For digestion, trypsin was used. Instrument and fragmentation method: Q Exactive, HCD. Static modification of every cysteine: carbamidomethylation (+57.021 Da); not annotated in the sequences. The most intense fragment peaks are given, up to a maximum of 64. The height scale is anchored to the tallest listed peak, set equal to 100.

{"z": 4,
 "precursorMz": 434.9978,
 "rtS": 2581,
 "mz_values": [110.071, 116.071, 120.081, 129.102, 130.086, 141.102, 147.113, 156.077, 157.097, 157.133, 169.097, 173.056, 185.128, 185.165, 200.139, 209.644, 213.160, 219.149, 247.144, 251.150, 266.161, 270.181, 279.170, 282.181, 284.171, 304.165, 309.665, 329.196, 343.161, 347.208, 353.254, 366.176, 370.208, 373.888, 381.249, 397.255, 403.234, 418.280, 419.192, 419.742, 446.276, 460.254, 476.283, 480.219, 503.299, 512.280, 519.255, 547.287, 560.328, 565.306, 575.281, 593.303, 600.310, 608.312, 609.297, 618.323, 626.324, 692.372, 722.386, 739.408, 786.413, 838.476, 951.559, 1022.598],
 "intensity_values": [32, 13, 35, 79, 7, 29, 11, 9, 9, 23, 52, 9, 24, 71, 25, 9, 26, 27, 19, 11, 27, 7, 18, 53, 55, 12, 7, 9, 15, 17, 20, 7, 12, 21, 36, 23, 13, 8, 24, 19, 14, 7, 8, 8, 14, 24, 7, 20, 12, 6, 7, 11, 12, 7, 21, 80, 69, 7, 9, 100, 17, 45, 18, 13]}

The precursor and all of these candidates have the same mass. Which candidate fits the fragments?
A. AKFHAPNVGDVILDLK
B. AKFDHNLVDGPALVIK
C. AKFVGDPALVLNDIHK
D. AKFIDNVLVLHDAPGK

C (AKFVGDPALVLNDIHK).

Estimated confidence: 99%
Peak assignments: immonium H = 110.07, immonium F = 120.08, y1-H2O = 129.10, y1-NH3 = 130.09, internal PA-CO = 141.10, y1 = 147.11, internal VG = 157.10, internal AL-CO = 157.13, internal PA = 169.10, internal GD = 173.06, internal AL = 185.13, internal LV-CO = 185.17, b2 = 200.14, internal LV = 213.16, y6+++ = 247.14, internal IH = 251.15, y2-H2O = 266.16, internal PAL = 282.18, y2 = 284.17, internal FVG = 304.17, b6++ = 309.67, b3-H2O = 329.20, internal LND = 343.16, b3 = 347.21, internal DIH = 366.18, y6++ = 370.21, y10+++ = 373.89, internal PALV = 381.25, y3 = 397.26, a4 = 418.28, internal FVGD = 419.19, y7++ = 419.74, b4 = 446.28, y8++ = 476.28, internal NDIH = 480.22, b5 = 503.30, y4 = 512.28, y10++ = 560.33, b6-H2O = 600.31, y5-H2O = 608.31, y5-NH3 = 609.30, b6 = 618.32, y5 = 626.32, y6-NH3 = 722.39, y6 = 739.41, b8 = 786.41, y7 = 838.48, y8 = 951.56, y9 = 1022.60